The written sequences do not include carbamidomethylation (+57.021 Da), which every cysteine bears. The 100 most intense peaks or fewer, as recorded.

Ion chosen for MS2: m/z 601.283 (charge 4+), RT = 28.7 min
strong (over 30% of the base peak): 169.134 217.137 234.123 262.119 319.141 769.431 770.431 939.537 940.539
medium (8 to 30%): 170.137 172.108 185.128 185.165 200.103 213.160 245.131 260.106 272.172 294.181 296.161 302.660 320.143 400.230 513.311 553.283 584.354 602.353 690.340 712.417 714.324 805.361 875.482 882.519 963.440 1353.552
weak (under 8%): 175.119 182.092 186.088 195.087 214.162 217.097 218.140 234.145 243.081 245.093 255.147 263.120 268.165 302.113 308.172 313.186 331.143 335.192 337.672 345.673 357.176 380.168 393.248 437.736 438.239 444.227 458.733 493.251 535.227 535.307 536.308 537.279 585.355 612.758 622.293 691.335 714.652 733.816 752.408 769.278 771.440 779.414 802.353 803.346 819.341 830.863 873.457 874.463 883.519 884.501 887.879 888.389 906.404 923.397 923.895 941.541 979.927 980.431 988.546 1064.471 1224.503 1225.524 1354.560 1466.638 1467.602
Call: LMQALANGHLECTGTDHCVFK
Confidence: 99%
Molecular formula: C101H160N30O32S3; Order not shown by the fragments: L1-M2, Q3-A4, F20-K21
Interpreted peaks: 217.137 is a2, 690.340 is y5, 294.181 is y2, 963.440 is y8, 245.131 is b2, 553.283 is y4, 1353.552 is y11, 805.361 is y6, 923.397 is y16 2+, 218.140 is a2 isotope, 906.404 is y7, 1064.471 is y9, 331.143 is internal MQA, 802.353 is y13 2+, 345.673 is y5 2+, 1224.503 is y10, 380.168 is internal ANGH, 887.879 is y15 2+, 313.186 is internal QAL, 1466.638 is y12, 923.895 is y16 2+ isotope, 1354.560 is y11 isotope, 535.227 is y13 3+, 393.248 is y3, 733.816 is y12 2+, 830.863 is y14 2+, 308.172 is internal GHL, 980.431 is y17 2+ isotope, 979.927 is y17 2+, 444.227 is b4, 612.758 is y10 2+

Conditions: Sampled organism(s): Echinococcus multilocularis. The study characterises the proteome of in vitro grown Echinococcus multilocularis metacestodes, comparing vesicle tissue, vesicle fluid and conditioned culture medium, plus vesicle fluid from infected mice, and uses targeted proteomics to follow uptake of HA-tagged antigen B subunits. Protein cleavage by trypsin. Dissociation method: HCD.